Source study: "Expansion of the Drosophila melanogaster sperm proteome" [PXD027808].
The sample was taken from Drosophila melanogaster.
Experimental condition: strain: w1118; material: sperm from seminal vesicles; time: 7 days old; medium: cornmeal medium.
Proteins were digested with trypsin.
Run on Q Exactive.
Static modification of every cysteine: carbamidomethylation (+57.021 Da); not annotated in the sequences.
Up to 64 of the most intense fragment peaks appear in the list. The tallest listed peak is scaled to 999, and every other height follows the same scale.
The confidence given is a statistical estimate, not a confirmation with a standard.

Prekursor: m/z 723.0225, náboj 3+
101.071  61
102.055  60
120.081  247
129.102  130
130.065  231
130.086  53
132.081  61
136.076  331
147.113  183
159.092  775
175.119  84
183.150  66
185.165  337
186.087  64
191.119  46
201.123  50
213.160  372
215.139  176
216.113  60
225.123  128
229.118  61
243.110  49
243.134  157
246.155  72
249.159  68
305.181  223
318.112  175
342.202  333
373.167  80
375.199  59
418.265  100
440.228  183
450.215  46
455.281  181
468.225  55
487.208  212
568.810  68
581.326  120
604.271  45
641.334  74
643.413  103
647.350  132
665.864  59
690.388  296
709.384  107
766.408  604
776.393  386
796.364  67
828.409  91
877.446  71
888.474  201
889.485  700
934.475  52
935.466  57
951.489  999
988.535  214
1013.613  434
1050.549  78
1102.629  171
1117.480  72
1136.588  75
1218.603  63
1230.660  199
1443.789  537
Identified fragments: y1 = 147.113; y3 = 305.181; y4 = 418.265; y5 = 581.326; y7 = 709.384; y8 = 766.408; y10 = 951.489; y11 = 1050.549; b2 = 243.134; b10 = 1117.480; y1-H2O = 129.102; y1-NH3 = 130.086; y4-NH3++ = 201.123; y8-NH3++ = 375.199; y9-NH3 = 877.446; y10-NH3 = 934.475; y12-H2O = 1218.603; b2-H2O = 225.123; b4-H2O = 468.225; a1 = 102.055; a2 = 215.139; internal GGA = 186.087; internal GQG = 243.110; Imm-Q = 101.071; Imm-Y = 136.076; Imm-W = 159.092
Match: ELGWSDVSGWVGQGGAYLGTK (very likely, 90%)
Monoisotopic mass: 2166.0382 Da; Intensity explained: 41%; Cleavages seen: 9 of 20; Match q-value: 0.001; Neutral mass: 2166.046 Da; Order not fixed by the main ion series: E1-L2, G3-W10, G12-Q13, G15-A16, G19-T20